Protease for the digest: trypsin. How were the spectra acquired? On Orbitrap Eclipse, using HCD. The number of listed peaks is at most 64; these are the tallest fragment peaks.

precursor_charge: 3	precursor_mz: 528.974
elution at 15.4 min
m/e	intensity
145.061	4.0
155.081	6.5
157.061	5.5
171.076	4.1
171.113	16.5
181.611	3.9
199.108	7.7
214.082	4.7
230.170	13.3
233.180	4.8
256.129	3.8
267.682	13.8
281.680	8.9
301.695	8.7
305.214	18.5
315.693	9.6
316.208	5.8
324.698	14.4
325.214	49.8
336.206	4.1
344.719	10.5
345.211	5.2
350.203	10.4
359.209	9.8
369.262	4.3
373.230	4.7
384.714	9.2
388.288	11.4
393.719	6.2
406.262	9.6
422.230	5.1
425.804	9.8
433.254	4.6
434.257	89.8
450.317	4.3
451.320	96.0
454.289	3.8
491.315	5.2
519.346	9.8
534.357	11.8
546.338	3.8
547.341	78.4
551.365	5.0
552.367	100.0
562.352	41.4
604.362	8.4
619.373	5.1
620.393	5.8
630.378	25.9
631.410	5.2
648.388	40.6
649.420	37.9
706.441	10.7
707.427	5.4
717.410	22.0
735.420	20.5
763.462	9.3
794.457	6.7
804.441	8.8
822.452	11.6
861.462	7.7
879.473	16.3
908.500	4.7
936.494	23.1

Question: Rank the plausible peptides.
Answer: [+304.2071]-ELTSSGGPTK[+304.2071]
Assignment confidence: almost certain
Next best: none

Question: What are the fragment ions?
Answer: 451.320 [y1 +K[+304.2071]], 552.367 [y2 +T], 649.420 [y3 +P], 325.214 [y3^2], 706.441 [y4 +G], 763.462 [y5 +G], 434.257 [b1 +[+304.2071]-E], 547.341 [b2 +L], 648.388 [b3 +T], 735.420 [b4 +S], 822.452 [b5 +S], 879.473 [b6 +G], 936.494 [b7 +G], 534.357 [y2-H2O], 267.682 [y2-H2O^2], 631.410 [y3-H2O], 316.208 [y3-H2O^2], 344.719 [y4-H2O^2], 345.211 [y4-NH3^2], 373.230 [y5-H2O^2], 630.378 [b3-H2O], 717.410 [b4-H2O], 804.441 [b5-H2O], 861.462 [b6-H2O], 406.262 [a1], 519.346 [a2], 620.393 [a3], 707.427 [a4], 794.457 [a5], 908.500 [a7], 145.061 [int SG], 155.081 [int GP], 171.113 [int PT-CO], 199.108 [int PT], 256.129 [int GPT], 305.214 [tag ion]

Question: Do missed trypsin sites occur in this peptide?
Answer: Zero missed sites.

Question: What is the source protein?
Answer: Nucleoporin SEH1 (SEH1L, Q96EE3), residues 256 to 265.

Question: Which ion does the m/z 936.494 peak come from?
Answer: Peak at m/z 936.494, assigned b7: the first 7 residues (ELTSSGG), charge 1+.

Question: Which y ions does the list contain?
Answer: y1, y2, y3, y4 and y5.